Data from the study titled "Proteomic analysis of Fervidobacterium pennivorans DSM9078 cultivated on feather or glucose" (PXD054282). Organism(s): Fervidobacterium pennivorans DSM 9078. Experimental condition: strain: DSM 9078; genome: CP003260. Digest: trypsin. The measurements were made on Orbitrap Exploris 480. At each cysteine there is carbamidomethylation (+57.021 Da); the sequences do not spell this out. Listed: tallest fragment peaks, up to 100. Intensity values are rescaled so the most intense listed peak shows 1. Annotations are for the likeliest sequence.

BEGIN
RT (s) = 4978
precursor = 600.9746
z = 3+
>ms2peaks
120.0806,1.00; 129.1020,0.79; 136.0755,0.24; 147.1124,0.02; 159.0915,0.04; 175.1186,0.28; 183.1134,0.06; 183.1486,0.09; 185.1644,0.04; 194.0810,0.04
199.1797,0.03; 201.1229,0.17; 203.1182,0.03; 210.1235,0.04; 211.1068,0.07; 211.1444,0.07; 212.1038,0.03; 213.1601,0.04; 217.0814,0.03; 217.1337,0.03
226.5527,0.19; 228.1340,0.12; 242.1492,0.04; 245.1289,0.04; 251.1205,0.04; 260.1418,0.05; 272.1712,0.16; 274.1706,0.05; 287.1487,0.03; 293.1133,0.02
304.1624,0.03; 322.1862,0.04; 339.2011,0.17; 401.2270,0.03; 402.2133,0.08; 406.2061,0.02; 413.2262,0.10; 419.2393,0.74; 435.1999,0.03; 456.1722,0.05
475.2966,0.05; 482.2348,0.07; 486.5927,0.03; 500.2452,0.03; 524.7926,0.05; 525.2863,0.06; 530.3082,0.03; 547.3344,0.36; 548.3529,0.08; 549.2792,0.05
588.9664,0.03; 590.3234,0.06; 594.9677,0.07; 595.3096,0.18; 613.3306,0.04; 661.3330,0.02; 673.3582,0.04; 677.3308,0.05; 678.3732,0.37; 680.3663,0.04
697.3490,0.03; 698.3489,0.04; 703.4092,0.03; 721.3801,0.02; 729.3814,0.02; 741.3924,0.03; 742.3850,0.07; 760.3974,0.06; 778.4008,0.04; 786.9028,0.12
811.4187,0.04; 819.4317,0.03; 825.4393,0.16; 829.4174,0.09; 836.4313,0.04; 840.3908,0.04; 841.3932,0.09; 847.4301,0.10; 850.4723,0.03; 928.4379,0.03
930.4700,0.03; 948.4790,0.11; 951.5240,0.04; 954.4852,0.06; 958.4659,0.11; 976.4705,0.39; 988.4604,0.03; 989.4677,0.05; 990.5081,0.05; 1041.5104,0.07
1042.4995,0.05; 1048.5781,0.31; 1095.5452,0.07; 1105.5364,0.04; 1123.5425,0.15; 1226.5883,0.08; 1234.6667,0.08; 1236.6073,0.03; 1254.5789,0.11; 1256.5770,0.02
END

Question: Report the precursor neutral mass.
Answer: 1799.902 Da = 3 × (m/z − 1.00728).

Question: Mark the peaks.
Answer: {"y(1)": 175.1186, "y(2)": 322.1862, "y(3)": 419.2393, "y(3)²⁺": 210.1235, "y(4)": 547.3344, "y(4)²⁺": 274.1706, "y(5)": 678.3732, "y(6)": 825.4393, "y(6)²⁺": 413.2262, "y(7)": 954.4852, "y(8)": 1041.5104, "y(11)²⁺": 729.3814, "y(11)³⁺": 486.5927, "y(12)²⁺": 786.9028, "y(13)²⁺": 836.4313, "b(4)": 500.2452, "b(5)": 613.3306, "b(6)": 760.3974, "b(7)": 847.4301, "b(8)": 976.4705, "b(9)": 1123.5425, "b(10)": 1254.5789, "y(3)-H2O": 401.2270, "y(3)-NH3": 402.2133, "y(4)-NH3": 530.3082, "b(2)-H2O": 211.1068, "b(4)-H2O": 482.2348, "b(6)-H2O": 742.3850, "b(7)-H2O": 829.4174, "b(8)-H2O": 958.4659, "b(9)-H2O": 1105.5364, "a(2)": 201.1229, "a(7)": 819.4317, "a(8)": 948.4790, "a(9)": 1095.5452, "a(10)": 1226.5883, "parent-H2O³⁺": 594.9677, "internal-SE": 217.0814, "internal-PF-CO": 217.1337, "internal-PF": 245.1289, "internal-MK": 260.1418, "imm(F)": 120.0806}

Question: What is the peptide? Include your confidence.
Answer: EVDRLFSEFMKPFR
Probability correct: 0.99
Probable co-eluting peptide: IKPNEDIFYELMER, 3+, precursor 599.63. Ions: y(2) 304.1624, y(3) 435.1999, y(5) 677.3308, b(6) 697.3490, y(6) 840.3908